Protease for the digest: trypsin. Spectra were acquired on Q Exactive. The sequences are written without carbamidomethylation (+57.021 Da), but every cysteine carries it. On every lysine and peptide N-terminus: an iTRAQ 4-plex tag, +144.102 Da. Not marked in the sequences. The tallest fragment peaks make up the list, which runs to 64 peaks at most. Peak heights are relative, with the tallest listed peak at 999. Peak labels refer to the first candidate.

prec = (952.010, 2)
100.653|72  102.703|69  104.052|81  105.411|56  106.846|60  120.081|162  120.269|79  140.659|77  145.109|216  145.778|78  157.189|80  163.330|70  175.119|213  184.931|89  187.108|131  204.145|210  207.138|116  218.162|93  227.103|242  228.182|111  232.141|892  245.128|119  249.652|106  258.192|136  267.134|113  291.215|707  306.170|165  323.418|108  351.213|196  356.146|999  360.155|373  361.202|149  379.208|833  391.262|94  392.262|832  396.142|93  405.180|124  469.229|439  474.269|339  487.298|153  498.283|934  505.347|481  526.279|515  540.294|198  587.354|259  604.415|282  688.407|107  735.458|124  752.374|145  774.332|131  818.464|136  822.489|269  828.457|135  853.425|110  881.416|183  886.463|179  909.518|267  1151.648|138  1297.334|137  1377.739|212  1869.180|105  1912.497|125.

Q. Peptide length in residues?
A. The peptide is 14 residues long.

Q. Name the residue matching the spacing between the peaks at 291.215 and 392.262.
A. The observed gap, 101.047, agrees with the residue mass of threonine (T), 101.048.

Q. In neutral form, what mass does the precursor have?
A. Using (m/z − 1.00728) × 2, the mass is 1902.005 Da.

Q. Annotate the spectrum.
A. 291.215 y1, 392.262 y2, 505.347 y3, 604.415 y4, 735.458 y5, 822.489 y6, 909.518 y7, 1151.648 y9, 1377.739 y11, 232.141 b1, 379.208 b2, 526.279 b3, 752.374 b5, 881.416 b6, 361.202 b2-H2O, 204.145 a1, 351.213 a2, 498.283 a3, 853.425 a6, 227.103 int PE, 245.128 int FP, 356.146 int PEE, 405.180 int SSMV, 469.229 int PEEI, 104.052 imm(M), 120.081 imm(F), 145.109 whole tag

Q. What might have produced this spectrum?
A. SFFPEEISSMVLTK - near certain

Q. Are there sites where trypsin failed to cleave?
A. Zero missed sites.

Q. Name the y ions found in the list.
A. y1, y2, y3, y4, y5, y6, y7, y9 and y11.

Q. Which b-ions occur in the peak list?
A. b1, b2, b3, b5 and b6.

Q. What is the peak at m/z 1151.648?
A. For m/z 1151.648, the assignment is y9: the last 9 residues (EISSMVLTK), charge 1+.